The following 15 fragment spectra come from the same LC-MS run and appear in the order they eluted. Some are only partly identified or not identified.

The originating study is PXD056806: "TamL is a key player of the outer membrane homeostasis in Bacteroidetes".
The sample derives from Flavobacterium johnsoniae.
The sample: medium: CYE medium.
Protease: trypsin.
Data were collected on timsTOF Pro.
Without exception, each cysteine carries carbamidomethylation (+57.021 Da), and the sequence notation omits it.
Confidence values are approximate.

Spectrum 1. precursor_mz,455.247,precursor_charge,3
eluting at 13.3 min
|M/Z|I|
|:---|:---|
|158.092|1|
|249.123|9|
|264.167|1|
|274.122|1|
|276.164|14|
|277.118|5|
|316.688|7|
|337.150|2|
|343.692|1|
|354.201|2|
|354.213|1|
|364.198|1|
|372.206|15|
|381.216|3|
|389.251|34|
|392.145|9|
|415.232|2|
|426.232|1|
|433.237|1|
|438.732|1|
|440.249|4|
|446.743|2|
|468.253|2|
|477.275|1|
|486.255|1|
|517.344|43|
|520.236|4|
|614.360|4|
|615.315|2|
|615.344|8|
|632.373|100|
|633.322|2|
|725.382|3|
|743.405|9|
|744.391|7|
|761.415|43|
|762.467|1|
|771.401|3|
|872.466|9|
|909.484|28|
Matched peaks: 614.360 = b6; 743.405 = b7 +E; 372.206 = b7 2+; 354.213 = b4-H2O; 725.382 = b7-H2O
Assignment: ATAKKNETEMIK (60%); anything else (40%)
Another precursor seems to contribute: FEDKITR (2+), giving 277.118 = b2; 389.251 = y3; 392.145 = b3; 517.344 = y4; 632.373 = y5; 633.322 = b5; 761.415 = y6

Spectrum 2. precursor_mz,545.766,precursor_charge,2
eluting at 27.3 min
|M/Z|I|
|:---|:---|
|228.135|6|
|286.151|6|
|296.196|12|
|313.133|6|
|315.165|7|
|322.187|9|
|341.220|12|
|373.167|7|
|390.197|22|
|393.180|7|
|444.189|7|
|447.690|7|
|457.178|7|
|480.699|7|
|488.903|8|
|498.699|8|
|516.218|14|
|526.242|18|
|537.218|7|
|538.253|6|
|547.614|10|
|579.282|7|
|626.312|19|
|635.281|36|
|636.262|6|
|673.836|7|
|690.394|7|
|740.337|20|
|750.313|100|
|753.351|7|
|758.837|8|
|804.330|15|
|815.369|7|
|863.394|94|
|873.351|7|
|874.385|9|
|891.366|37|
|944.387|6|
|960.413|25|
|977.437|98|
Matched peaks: 390.197 = y3 +NEK; 635.281 = y5 +NM; 750.313 = y6 +D; 863.394 = y7 +I; 977.437 = y8 +N; 228.135 = b2 +IN; 341.220 = b3 +I; 815.369 = b7; 373.167 = y3-NH3; 960.413 = y8-NH3; 480.699 = y8-NH3 2+
Assignment: INIDNMNEK (99%)

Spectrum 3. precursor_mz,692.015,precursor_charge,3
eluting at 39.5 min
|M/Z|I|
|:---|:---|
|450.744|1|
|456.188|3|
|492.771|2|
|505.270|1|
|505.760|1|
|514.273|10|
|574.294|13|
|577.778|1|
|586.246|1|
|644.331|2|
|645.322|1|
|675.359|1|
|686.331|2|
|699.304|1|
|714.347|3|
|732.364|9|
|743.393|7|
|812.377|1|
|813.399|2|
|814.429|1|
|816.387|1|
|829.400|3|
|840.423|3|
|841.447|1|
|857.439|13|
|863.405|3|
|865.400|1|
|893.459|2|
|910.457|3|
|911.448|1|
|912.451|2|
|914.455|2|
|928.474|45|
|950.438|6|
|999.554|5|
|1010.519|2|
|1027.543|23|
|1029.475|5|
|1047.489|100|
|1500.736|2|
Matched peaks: 574.294 = y6; 732.364 = y8 +GT; 863.405 = y9 +M; 950.438 = y10 +S; 1047.489 = y11 +P; 644.331 = b6; 743.393 = b7 +V; 857.439 = b8 +N; 928.474 = b9 +A; 1027.543 = b10 +V; 514.273 = b10 2+; 1500.736 = b15; 714.347 = y8-H2O; 1029.475 = y11-H2O; 910.457 = b9-H2O; 911.448 = b9-NH3; 1010.519 = b10-NH3; 505.270 = b10-H2O 2+; 505.760 = b10-NH3 2+; 999.554 = a10; 686.331 = precursor-NH3 3+
Assignment: ITKDDAVNAVPSMGTPTGGSR (90%)

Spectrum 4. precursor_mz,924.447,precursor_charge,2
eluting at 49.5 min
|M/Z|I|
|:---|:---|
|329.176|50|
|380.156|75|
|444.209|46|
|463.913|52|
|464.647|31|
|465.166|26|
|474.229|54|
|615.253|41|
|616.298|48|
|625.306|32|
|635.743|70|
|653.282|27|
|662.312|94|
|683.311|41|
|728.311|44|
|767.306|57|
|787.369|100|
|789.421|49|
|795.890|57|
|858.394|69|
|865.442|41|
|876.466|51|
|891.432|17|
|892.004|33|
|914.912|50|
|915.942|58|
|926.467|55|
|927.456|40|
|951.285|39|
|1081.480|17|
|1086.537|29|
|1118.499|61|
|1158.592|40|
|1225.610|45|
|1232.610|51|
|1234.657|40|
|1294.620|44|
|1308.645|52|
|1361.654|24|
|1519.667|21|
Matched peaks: 787.369 = y6; 1232.610 = y10; 1361.654 = y11 +E; 795.890 = y13 2+ +QT; 616.298 = b5; 876.466 = b7 +FL; 444.209 = y4-NH3; 915.942 = precursor-NH3 2+
Assignment: EKQTEFLNAYYDAQK (90%)

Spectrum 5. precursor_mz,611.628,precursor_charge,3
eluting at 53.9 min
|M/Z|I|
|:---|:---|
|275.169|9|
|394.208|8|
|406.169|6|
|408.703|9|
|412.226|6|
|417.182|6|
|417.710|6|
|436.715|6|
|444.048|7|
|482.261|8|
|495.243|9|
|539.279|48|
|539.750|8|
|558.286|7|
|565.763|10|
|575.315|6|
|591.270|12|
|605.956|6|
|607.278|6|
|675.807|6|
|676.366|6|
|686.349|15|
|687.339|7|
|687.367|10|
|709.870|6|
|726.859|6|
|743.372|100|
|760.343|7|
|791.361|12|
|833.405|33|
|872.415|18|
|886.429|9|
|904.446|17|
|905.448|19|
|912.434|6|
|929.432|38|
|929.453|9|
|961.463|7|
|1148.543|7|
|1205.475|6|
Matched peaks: 482.261 = y4; 539.279 = y5 +G; 686.349 = y6 +F; 743.372 = y7 +G; 872.415 = y8 +E; 436.715 = y8 2+; 929.432 = y9 +G; 575.315 = b5; 833.405 = b7 +EE; 904.446 = b8 +A; 961.463 = b9 +G; 558.286 = b5-NH3; 687.339 = b6-NH3; 886.429 = b8-H2O; 605.956 = precursor-NH3 3+; 905.448 = b8 iso1
Assignment: LKDAFEEAGEGFGATYK (99%)

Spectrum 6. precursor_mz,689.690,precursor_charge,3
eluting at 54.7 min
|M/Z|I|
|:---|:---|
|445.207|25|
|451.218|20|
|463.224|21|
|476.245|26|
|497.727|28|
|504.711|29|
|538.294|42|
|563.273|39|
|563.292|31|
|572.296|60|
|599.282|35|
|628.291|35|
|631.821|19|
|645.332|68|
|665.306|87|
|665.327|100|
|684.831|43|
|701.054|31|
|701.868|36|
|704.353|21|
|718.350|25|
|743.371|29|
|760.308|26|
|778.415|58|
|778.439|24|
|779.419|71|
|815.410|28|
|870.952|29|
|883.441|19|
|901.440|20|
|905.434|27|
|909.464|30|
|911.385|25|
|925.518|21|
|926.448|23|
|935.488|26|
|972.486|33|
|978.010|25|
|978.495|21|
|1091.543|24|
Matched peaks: 665.327 = y5; 778.415 = y6 +I; 572.296 = b5; 901.440 = b8 +NQS; 451.218 = b8 2+; 645.332 = b11 2+ +QIF; 701.868 = b12 2+ +I; 883.441 = b8-H2O; 563.273 = b10-NH3 2+
Assignment: LSQDKNQSQIFIETPYR (45%); LSQDKNQSQLFIETPYR (45%)
I/L variants: identical fragment masses.

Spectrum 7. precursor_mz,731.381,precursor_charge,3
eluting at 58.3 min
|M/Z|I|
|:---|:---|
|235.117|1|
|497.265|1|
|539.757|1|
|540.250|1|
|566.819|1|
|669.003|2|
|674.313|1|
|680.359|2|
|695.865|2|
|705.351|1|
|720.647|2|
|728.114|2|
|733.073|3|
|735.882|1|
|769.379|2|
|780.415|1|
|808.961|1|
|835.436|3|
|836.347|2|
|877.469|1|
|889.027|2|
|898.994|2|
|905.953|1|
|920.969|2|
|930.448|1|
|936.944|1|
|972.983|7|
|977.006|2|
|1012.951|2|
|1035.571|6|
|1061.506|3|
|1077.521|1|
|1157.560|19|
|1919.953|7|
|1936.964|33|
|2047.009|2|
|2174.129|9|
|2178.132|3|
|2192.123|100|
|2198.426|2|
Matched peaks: 769.379 = y7; 1157.560 = y11; 735.882 = y14 2+ +ILS; 1936.964 = y18; 835.436 = b8; 1035.571 = b10 +LS; 566.819 = b11 2+ +P; 972.983 = b19 2+; 1919.953 = y18-NH3; 2192.123 = precursor
Assignment: GVVPHTMILSPPGHTAFSDTK (90%)

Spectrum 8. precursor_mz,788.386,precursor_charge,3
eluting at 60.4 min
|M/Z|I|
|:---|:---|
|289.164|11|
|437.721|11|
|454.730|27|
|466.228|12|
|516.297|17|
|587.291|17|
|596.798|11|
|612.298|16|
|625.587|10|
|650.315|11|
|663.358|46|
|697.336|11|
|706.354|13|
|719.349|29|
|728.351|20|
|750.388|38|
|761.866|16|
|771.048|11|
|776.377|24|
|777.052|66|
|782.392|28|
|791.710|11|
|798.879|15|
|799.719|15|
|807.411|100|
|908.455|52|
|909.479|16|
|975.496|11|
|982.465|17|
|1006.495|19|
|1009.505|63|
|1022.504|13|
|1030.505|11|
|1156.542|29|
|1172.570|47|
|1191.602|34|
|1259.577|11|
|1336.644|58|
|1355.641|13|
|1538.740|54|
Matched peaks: 289.164 = y2 +NR; 516.297 = y4 +NL; 663.358 = y5 +F; 750.388 = y6 +S; 807.411 = y7 +G; 908.455 = y8 +T; 454.730 = y8 2+; 1009.505 = y9 +T; 1172.570 = y10 +Y; 1259.577 = y11 +S; 1191.602 = b11; 728.351 = b13 2+ +YT; 587.291 = b11-H2O 2+; 1336.644 = b12-H2O; 719.349 = b13-H2O 2+; 1538.740 = b14-H2O; 798.879 = b15-NH3 2+; 782.392 = precursor-H2O 3+
Assignment: KPFETTATEVSYTTGSFNLNR (90%)

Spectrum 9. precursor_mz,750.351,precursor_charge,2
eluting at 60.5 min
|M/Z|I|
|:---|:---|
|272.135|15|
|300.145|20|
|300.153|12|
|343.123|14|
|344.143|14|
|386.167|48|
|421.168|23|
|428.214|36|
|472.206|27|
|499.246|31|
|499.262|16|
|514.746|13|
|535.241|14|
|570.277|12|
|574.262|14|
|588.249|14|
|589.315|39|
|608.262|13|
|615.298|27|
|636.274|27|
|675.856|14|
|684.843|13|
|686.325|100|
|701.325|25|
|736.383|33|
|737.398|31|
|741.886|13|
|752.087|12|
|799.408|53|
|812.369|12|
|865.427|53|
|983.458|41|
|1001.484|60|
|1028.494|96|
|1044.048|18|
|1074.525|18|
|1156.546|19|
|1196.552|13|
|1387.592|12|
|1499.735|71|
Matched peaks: 589.315 = y5; 736.383 = y6 +F; 865.427 = y7 +E; 1028.494 = y8 +Y; 514.746 = y8 2+; 1156.546 = y9 +Q; 344.143 = b3 +DVE; 472.206 = b4 +Q; 421.168 = internal EQY
Assignment: DVEQYEFEEIAK (90%)

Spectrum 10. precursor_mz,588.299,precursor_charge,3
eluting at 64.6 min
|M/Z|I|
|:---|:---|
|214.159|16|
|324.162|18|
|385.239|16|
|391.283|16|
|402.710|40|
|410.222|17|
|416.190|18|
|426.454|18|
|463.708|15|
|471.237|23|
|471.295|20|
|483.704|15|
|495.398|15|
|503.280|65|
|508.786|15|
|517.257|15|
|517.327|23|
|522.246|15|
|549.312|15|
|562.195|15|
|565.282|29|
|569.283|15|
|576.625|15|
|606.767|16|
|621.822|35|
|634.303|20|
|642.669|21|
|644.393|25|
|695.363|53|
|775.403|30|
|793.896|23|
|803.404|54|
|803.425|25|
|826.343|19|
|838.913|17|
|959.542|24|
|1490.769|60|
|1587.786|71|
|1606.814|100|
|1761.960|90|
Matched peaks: 503.280 = y4; 565.282 = y9 2+; 621.822 = y10 2+ +I; 695.363 = y11 2+ +F; 1490.769 = y12 +T; 1587.786 = y13-NH3; 793.896 = y13-H2O 2+
Assignment: SANTFIHDNFLLENK (90%)

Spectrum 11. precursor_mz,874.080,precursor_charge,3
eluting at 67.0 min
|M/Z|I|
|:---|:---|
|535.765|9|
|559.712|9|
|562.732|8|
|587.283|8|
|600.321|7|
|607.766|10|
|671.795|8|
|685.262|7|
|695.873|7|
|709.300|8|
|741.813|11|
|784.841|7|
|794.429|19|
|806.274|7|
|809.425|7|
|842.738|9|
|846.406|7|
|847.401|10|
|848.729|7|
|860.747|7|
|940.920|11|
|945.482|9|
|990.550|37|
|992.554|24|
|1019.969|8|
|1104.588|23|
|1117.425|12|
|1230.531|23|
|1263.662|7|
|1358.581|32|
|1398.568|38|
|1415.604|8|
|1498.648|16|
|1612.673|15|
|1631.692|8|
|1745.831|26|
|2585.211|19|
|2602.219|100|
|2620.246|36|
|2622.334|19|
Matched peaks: 794.429 = y7; 990.550 = y9 +PV; 1104.588 = y10 +N; 695.873 = y13 2+ +QGT; 809.425 = y15 2+ +NI; 1117.425 = b9; 1230.531 = b10 +I; 1358.581 = b11 +Q; 1415.604 = b12 +G; 1398.568 = b12-NH3; 1498.648 = b13-H2O; 1612.673 = b14-H2O; 940.920 = b17-NH3 2+; 2620.246 = precursor
Assignment: HIECFDNSNIQGTNPVAACVVFK (90%)

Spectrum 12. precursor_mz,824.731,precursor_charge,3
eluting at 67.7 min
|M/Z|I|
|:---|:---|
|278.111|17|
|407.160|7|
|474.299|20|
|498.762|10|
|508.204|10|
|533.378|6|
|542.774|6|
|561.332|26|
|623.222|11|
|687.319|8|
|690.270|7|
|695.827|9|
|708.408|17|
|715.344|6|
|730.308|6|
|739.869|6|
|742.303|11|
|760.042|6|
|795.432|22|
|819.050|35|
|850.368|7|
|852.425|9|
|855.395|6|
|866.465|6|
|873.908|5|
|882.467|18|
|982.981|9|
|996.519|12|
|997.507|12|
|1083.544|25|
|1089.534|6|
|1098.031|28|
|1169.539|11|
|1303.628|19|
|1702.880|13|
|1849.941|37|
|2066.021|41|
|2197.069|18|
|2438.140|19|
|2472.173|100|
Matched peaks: 474.299 = y4; 561.332 = y5 +S; 708.408 = y6 +F; 795.432 = y7 +S; 882.467 = y8 +S; 996.519 = y9 +N; 498.762 = y9 2+; 1083.544 = y10 +S; 1303.628 = y12 +GY; 1702.880 = y16; 1849.941 = y17 +F; 982.981 = y18 2+ +D; 2066.021 = y19 +T; 1098.031 = y20 2+ +E; 278.111 = b2 +YN; 407.160 = b3 +E; 508.204 = b4 +T; 623.222 = b5 +D; 1169.539 = b10; 1089.534 = y20-NH3 2+; 819.050 = precursor-NH3 3+; 2472.173 = precursor
Assignment: YNETDFKTGIGYSNSSFSSVLR (99%)

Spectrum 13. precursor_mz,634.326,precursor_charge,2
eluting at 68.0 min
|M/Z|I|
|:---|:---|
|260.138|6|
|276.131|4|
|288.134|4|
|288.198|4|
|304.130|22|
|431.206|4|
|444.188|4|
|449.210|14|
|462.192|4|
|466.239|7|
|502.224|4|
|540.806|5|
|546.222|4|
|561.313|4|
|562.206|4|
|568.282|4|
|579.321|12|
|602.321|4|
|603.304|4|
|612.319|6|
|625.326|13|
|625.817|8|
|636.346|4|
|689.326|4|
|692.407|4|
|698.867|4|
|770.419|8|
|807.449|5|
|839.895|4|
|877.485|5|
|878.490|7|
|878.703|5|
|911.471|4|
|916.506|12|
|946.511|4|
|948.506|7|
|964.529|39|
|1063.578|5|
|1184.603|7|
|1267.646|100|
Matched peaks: 288.198 = y2 +IR; 916.506 = y8; 1063.578 = y9 +F; 288.134 = b3-CH4SO; 602.321 = precursor-CH4SO 2+; 625.326 = precursor-H2O 2+; 625.817 = precursor-NH3 2+
Assignment: GM[Oxidation]FGITDELIR (90%)

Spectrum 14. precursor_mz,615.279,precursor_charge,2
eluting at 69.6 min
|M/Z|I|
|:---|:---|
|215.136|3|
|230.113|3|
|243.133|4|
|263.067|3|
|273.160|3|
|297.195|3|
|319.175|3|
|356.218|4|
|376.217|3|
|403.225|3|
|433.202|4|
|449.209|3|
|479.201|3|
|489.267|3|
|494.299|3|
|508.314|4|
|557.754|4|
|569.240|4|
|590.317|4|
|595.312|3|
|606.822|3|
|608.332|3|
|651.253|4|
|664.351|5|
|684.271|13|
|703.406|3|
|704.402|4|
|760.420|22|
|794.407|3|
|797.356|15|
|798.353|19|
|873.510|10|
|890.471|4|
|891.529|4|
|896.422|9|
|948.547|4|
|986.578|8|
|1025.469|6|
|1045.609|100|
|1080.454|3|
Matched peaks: 569.240 = y4; 684.271 = y5 +D; 797.356 = y6 +L; 896.422 = y7 +V; 1025.469 = y8 +E
Assignment: GFEVLDCFDK (99%)
Another precursor seems to contribute: EILLGIDVQTK (2+), giving 356.218 = b3; 590.317 = y5; 703.406 = y6; 760.420 = y7; 873.510 = y8

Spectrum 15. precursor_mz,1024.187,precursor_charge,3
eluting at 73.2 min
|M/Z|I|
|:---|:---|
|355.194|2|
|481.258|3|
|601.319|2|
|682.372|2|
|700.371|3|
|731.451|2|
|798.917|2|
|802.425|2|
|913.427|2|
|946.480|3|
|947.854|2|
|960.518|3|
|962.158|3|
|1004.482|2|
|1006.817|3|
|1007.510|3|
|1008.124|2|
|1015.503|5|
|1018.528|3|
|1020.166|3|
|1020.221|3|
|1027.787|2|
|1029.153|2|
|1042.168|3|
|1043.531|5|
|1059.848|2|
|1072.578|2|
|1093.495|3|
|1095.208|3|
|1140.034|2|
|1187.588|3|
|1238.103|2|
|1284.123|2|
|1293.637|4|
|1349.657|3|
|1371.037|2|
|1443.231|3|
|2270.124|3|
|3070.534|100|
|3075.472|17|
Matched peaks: 731.451 = y7; 1007.510 = y19 2+; 2270.124 = y21 +QQ; 1349.657 = y25 2+; 962.158 = y27 3+ +SV; 601.319 = b6; 1284.123 = y24-H2O 2+; 355.194 = b4-H2O; 682.372 = b7-H2O; 1018.528 = precursor-NH3 3+
Assignment: VSSVLDVTQQTGDFEDYKVNGGIGVISSR (60%); anything else (40%)